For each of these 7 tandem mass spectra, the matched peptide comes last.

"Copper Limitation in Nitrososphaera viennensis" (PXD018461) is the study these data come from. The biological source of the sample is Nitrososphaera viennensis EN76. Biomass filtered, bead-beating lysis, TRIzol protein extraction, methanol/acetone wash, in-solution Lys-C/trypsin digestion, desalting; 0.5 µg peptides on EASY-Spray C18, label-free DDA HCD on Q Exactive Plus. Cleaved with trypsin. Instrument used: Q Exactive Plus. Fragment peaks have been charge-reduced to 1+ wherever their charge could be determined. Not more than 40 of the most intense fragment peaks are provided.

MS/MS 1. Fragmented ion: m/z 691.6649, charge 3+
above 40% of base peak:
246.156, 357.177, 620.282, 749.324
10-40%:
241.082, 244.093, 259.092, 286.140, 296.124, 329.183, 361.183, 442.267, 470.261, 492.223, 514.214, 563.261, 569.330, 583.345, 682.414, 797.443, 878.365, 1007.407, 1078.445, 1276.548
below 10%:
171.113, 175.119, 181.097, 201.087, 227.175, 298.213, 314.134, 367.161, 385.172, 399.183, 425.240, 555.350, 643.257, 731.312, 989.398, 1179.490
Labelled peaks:
y1: 175.119
y2: 246.156
y3: 361.183
y3^2+: 181.097
y4: 492.223
y5: 563.261
y6: 620.282
y7: 749.324
y8: 878.365
y9: 1007.407
y10: 1078.445
y11: 1179.490
y12: 1276.548
b2: 171.113
b3: 286.140
b4: 357.177
b5: 470.261
b6: 583.345
b7: 682.414
b8: 797.443
y7-H2O: 731.312
y9-H2O: 989.398
a4: 329.183
a5: 442.267
a6: 555.350
internal AE: 201.087
internal IL: 227.175
internal EE-H2O: 241.082
internal GDA: 244.093
internal EE: 259.092
internal DPT-H2O: 296.124
internal AIL: 298.213
internal DPT: 314.134
internal DPTA: 385.172
internal LVDP: 425.240
Ranked matches:
1. IGDAILVDPTAEEEGAMDAR	very strong
Modifications: none | Share of listed intensity explained: 92% | Bonds covered: 18 of 19 | Protein match: Exosome complex component Rrp42 (ecx2, A0A060HBQ2) | Protein positions: 203-222 | Precursor neutral mass: 2071.973 Da

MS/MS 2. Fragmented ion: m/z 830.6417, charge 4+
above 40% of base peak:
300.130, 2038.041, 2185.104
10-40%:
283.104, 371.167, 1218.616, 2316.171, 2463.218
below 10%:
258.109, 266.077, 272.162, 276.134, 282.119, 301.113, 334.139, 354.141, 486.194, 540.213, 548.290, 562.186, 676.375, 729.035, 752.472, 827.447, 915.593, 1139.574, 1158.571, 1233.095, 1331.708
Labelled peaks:
y4: 548.290
y5: 676.375
y10: 1218.616
y11: 1331.708
y18: 2038.041
y19: 2185.104
y19^3+: 729.035
y20: 2316.171
y20^2+: 1158.571
y21: 2463.218
b3: 300.130
b4: 371.167
b5: 486.194
b3-H2O: 282.119
b3-NH3: 283.104
b4-NH3: 354.141
b6-NH3: 540.213
internal QE: 258.109
internal FGA: 276.134
internal DAN: 301.113
internal GEF: 334.139
Ranked matches:
1. NGQADANGEFMFGAQEAHLIENGEIKELMR	strong
Modifications: none | Share of listed intensity explained: 90% | Bonds covered: 11 of 29 | Protein match: Putative protease TldD (NVIE_011720, A0A060HJI6) | Protein positions: 380-409 | Precursor neutral mass: 3318.538 Da

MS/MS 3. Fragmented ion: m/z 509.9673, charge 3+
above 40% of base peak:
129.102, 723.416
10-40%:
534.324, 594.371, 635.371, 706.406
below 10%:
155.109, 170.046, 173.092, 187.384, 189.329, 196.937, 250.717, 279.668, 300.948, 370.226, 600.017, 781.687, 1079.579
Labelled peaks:
y5: 534.324
y6: 635.371
y7: 706.406
b6: 594.371
b7: 723.416
a2: 129.102
internal AT: 173.092
Ranked matches:
1. VGRPLAEVATASTKK	strong
Modifications: none | Share of listed intensity explained: 77% | Bonds covered: 5 of 14 | Protein match: Putative myo-inositol-1-phosphate synthase (NVIE_008100, A0A060HP99) | Protein positions: 62-76 | Precursor neutral mass: 1526.880 Da

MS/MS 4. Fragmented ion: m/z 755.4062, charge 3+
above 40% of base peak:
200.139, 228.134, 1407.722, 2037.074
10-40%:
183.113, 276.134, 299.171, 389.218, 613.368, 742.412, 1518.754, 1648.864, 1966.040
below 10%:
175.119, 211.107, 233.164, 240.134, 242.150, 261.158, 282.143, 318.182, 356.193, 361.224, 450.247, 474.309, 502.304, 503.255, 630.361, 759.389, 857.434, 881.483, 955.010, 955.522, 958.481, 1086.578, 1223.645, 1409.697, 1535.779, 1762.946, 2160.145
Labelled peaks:
y1: 175.119
y5: 613.368
y6: 742.412
y7: 857.434
y8: 958.481
y9: 1086.578
y10: 1223.645
y12: 1407.722
y13: 1535.779
y14: 1648.864
y15^2+: 881.483
y16^2+: 955.010
y17: 1966.040
y18: 2037.074
b2: 228.134
b3: 299.171
b4: 356.193
y13-NH3: 1518.754
y13-H2O^2+: 759.389
b2-NH3: 211.107
b3-NH3: 282.143
a2: 200.139
internal FI-CO: 233.164
internal IQ: 242.150
internal FI: 261.158
internal AGF: 276.134
internal GFI: 318.182
internal IAGF: 389.218
internal PSHK: 450.247
internal FIIQ: 502.304
Ranked matches:
1. NIAGFIIQPSHKTDEPVLER	very strong
Modifications: none | Share of listed intensity explained: 91% | Bonds covered: 14 of 19 | Protein match: 7-carboxy-7-deazaguanine synthase (queE, A0A060HQZ9) | Protein positions: 203-222 | Precursor neutral mass: 2263.197 Da

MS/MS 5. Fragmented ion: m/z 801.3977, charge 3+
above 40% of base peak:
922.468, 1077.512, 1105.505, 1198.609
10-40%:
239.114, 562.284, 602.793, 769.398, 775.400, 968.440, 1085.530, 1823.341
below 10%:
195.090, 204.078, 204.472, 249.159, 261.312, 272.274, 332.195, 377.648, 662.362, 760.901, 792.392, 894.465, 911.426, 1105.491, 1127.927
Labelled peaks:
y3: 332.195
y5: 562.284
y7: 775.400
y8: 922.468
y9: 1085.530
y10: 1198.609
b7: 911.426
b8: 968.440
b9: 1105.505
b10^2+: 602.793
a2: 249.159
a9: 1077.512
internal GH: 195.090
Ranked matches:
1. YLAERYDGHVLYFNVTEGQK	strong
Modifications: none | Share of listed intensity explained: 78% | Bonds covered: 9 of 19 | Protein match: Uncharacterized protein (NVIE_015410, A0A060HRF7) | Protein positions: 55-74 | Precursor neutral mass: 2401.171 Da

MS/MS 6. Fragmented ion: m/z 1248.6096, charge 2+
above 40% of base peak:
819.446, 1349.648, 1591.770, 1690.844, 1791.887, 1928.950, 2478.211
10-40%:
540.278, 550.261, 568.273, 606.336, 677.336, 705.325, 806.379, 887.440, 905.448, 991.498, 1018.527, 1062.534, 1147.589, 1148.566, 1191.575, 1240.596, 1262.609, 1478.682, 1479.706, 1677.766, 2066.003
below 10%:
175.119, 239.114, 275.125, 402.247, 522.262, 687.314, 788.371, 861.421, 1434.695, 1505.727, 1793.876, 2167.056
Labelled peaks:
y1: 175.119
y3: 402.247
y5: 606.336
y7: 819.446
y9: 991.498
y10: 1062.534
y11: 1191.575
y12: 1262.609
y13: 1349.648
y14: 1478.682
y15: 1591.770
y16: 1690.844
y17: 1791.887
y18: 1928.950
y19: 2066.003
y20: 2167.056
b5: 568.273
b6: 705.325
b7: 806.379
b8: 905.448
b9: 1018.527
b13: 1434.695
b14: 1505.727
b16: 1677.766
b5-H2O: 550.261
b6-H2O: 687.314
b7-H2O: 788.371
b8-H2O: 887.440
a5: 540.278
a6: 677.336
internal TH: 239.114
internal HH: 275.125
Ranked matches:
1. SIETHHTVLESAEAGDNVGFNLR	very strong
Modifications: none | Share of listed intensity explained: 87% | Bonds covered: 16 of 22 | Protein match: Elongation factor 1-alpha (ef1a, A0A060HQ54) | Protein positions: 279-301 | Precursor neutral mass: 2495.205 Da

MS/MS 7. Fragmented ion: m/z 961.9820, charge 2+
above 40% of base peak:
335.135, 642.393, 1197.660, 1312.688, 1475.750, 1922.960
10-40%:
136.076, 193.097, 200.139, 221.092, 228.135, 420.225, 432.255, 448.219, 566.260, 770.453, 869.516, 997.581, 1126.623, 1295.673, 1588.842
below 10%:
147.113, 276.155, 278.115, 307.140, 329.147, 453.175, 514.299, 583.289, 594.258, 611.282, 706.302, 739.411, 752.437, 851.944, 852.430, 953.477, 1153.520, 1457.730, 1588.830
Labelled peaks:
y1: 147.113
y2: 276.155
y3: 432.255
y5: 642.393
y6: 770.453
y7: 869.516
y8: 997.581
y9: 1126.623
y10: 1197.660
y11: 1312.688
y12: 1475.750
y13: 1588.830
y14^2+: 851.944
b2: 221.092
b3: 335.135
b4: 448.219
b5: 611.282
b10: 1153.520
y6-H2O: 752.437
y12-H2O: 1457.730
b5-NH3: 594.258
a2: 193.097
a3: 307.140
a4: 420.225
a5: 583.289
precursor-NH3^2+: 953.477
precursor: 1922.960
internal NL-CO: 200.139
internal NL: 228.135
internal YN: 278.115
internal AEQ: 329.147
imm(Y): 136.076
Ranked matches:
1. GYNLYDAEQVQPLREK	very strong
Modifications: none | Share of listed intensity explained: 95% | Bonds covered: 13 of 15 | Protein match: Putative FAD-dependent pyridine nucleotide-disulfide oxidoreductase (Sulfide:quinone oxidoreductase-like) (NVIE_018490, A0A060HRF5) | Protein positions: 138-153 | Precursor neutral mass: 1921.949 Da